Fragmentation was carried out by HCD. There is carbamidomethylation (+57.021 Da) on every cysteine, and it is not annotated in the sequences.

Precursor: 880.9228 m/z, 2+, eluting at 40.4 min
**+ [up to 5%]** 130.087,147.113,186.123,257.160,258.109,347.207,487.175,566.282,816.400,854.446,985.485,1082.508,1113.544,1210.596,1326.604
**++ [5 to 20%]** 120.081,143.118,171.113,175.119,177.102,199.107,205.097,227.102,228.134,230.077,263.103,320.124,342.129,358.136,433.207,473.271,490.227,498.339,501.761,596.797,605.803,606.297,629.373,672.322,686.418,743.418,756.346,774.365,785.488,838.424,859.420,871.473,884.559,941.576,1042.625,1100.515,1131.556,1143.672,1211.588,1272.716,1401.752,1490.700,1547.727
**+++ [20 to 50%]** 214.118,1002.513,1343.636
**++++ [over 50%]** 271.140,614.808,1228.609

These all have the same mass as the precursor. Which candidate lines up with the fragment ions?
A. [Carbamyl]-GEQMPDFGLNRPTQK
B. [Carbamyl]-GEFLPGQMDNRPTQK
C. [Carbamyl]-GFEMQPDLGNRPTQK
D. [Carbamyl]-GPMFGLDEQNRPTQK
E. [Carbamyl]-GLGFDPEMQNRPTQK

Answer E: [Carbamyl]-GLGFDPEMQNRPTQK. Ion matches (b and y): 6 for A, 6 for B, 4 for C, 7 for D and 18 for E.

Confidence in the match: high
What each peak is: 120.08 (immonium F) | 130.09 (y1-NH3) | 143.12 (LG-CO internal) | 147.11 (y1) | 171.11 (LG internal) | 177.10 (GF-CO internal) | 186.12 (a2) | 199.11 (PT internal) | 205.10 (GF internal) | 214.12 (b2) | 227.10 (PE internal) | 257.16 (y2-H2O) | 263.10 (FD internal) | 271.14 (b3) | 320.12 (GFD internal) | 342.13 (DPE internal) | 433.21 (LGFD internal) | 473.27 (y4) | 501.76 (y8++) | 566.28 (y9++) | 605.80 (y10-H2O++) | 606.30 (y10-NH3++) | 614.81 (y10++) | 629.37 (y5) | 672.32 (y11++) | 743.42 (y6) | 756.35 (PEMQNR internal) | 774.37 (y13++) | 854.45 (y7-NH3) | 871.47 (y7) | 985.49 (y8-NH3) | 1002.51 (y8) | 1113.54 (y9-H2O) | 1131.56 (y9) | 1210.60 (y10-H2O) | 1211.59 (y10-NH3) | 1228.61 (y10) | 1326.60 (y11-NH3) | 1343.64 (y11) | 1490.70 (y12) | 1547.73 (y13)